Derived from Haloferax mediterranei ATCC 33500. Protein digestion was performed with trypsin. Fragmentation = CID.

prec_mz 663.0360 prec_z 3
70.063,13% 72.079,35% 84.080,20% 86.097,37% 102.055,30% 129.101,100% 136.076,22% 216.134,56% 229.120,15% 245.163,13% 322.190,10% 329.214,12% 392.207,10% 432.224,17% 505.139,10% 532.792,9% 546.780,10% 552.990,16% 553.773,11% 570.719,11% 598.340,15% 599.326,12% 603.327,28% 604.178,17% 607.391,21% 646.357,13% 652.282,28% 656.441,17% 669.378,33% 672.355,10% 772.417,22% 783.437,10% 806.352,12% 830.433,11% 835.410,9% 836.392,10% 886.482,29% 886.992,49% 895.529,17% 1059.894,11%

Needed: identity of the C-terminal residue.
Arginine, i.e. R.

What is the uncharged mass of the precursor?
From (m/z − 1.00728) × 3 we get 1986.086 Da.

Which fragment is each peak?
mz,ion
216.134,b2+
86.097,immonium L/I
72.079,immonium V
669.378,y5+
102.055,immonium E
886.482,y14++
603.327,b10++
136.076,immonium Y
772.417,y12++
84.080,immonium K-NH3
895.529,y7+
598.340,y4+
329.214,b3+
322.190,y2+
546.780,b9++
672.355,b6+
835.410,b7+

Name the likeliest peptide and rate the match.
SKIDEVYKELLAYLFR, probability 0.99

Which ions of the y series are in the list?
y2, y4, y5, y7, y12 and y14.

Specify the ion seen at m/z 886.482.
m/z 886.482 corresponds to y14++, i.e. the last 14 residues (IDEVYKELLAYLFR), charge 2+.

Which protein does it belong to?
proline dehydrogenase (yusM, I3R1E5), residues 176 to 191.

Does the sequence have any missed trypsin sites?
2: after K2 and K8.